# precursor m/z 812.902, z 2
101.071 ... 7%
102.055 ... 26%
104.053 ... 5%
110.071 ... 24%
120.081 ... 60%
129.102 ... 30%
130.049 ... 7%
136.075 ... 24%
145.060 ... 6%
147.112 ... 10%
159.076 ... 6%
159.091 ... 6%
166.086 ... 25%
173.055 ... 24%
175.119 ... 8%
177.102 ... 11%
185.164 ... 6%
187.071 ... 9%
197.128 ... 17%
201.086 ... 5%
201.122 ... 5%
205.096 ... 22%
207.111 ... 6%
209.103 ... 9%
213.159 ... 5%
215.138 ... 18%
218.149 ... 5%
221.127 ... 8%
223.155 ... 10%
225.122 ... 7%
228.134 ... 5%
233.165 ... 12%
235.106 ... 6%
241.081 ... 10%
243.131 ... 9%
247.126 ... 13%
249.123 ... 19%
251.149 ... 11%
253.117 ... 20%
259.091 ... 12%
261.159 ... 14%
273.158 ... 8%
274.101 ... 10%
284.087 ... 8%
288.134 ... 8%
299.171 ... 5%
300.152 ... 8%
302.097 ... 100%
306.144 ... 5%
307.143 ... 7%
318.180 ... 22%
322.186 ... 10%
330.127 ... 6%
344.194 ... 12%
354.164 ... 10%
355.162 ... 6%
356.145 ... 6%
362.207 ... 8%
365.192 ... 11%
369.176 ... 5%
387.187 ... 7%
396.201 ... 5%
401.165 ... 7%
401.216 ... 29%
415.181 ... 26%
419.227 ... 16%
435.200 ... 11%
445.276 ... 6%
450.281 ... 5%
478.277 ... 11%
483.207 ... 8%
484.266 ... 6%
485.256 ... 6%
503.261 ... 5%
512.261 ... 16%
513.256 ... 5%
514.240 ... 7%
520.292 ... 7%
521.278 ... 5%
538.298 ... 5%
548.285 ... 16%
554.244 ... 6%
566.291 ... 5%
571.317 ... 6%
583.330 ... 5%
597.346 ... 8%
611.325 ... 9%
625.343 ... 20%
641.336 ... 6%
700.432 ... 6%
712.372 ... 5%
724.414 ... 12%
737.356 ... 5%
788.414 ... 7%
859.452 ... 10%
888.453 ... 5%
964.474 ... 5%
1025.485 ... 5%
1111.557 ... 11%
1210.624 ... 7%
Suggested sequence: DGEIVFGVAHIYASF
Match confidence: 0.99
Calculated monoisotopic mass: 1623.7933 Da
Protein: Small ribosomal subunit protein uS11A (RpS14a, C0HKA0)
Residues: 23-37
Taxon: Drosophila melanogaster
Measured neutral mass: 1623.789 Da
Cleavage: one end was not made by the enzyme
Fragment assignments:
166.086	y1
253.117	y2
737.356	y6
964.474	y9
1111.557	y10
1210.624	y11
173.055	b2
302.097	b3
415.181	b4
888.453	b9
1025.485	b10
513.256	b10^2
235.106	y2-H2O
306.144	y3-H2O
284.087	b3-H2O
145.060	a2
274.101	a3
387.187	a4
228.134	int GVA
300.152	int GEI
322.186	int AHI
365.192	int GVAH
102.055	immonium E
110.071	immonium H
120.081	immonium F
136.075	immonium Y

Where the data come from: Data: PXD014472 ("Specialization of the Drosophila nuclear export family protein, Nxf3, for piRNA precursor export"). In terms of species, the sample is from Drosophila melanogaster. Sample details: strain: w1118; material: ovary; genotype: wild type (control); time: 3-5 days old; treatment: Nxf3 immunoprecipitation; extract: anti-Nxf3 immunoprecipitate, on-bead trypsin digest. The proteins had been digested by trypsin. These are HCD spectra acquired on Q Exactive HF.